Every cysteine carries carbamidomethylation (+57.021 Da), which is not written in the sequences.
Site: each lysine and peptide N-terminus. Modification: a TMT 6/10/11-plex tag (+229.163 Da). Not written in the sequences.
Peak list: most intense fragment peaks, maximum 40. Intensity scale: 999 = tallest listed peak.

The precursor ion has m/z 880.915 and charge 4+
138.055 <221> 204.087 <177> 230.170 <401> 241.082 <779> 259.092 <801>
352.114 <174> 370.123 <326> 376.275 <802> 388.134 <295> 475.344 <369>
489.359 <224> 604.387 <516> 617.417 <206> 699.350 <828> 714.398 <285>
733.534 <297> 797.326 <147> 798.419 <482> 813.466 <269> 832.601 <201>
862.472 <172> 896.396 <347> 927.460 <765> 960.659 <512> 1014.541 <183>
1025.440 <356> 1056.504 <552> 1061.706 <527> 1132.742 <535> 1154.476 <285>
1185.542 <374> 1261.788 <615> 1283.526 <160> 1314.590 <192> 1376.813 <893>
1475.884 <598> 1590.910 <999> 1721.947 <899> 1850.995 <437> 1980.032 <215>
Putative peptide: GDLS[Phospho]DVEEEEEEEMDVDEATGAVKK
Assignment confidence: 0.99
Formula: C135[13C]12H238N30[15N]3O61PS; Calculated mass: 3519.6308 Da; Backbone bonds with an ion: 18 of 24; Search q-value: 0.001; Protein match: Paired amphipathic helix protein Sin3a (SIN3A, Q96ST3); Protein positions: 829-853; Protein's organism: Homo sapiens; Measured neutral mass: 3519.631 Da
Peak annotations: 376.275 is y1; 733.534 is y2; 832.601 is y3; 960.659 is y5; 1061.706 is y6; 1132.742 is y7; 1261.788 is y8; 1376.813 is y9; 1475.884 is y10; 1590.910 is y11; 1721.947 is y12; 1850.995 is y13; 1980.032 is y14; 797.326 is b5; 896.396 is b6; 1025.440 is b7; 1154.476 is b8; 1283.526 is b9; 699.350 is b5-H3PO4; 798.419 is b6-H3PO4; 927.460 is b7-H3PO4; 1056.504 is b8-H3PO4; 1185.542 is b9-H3PO4; 1314.590 is b10-H3PO4; 241.082 is internal-EE-H2O; 259.092 is internal-EE; 370.123 is internal-EEE-H2O; 388.134 is internal-EEE; 230.170 is tag ion

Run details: Origin (species): Homo sapiens. Experimental condition: strain: hiPSC-derived retinal pigment epithelium (from IMR-90 fibroblast iPSCs); material: cells. Proteolytic enzyme: trypsin. Acquisition was done on Q Exactive. Note that fragments of known charge are reported as if singly charged.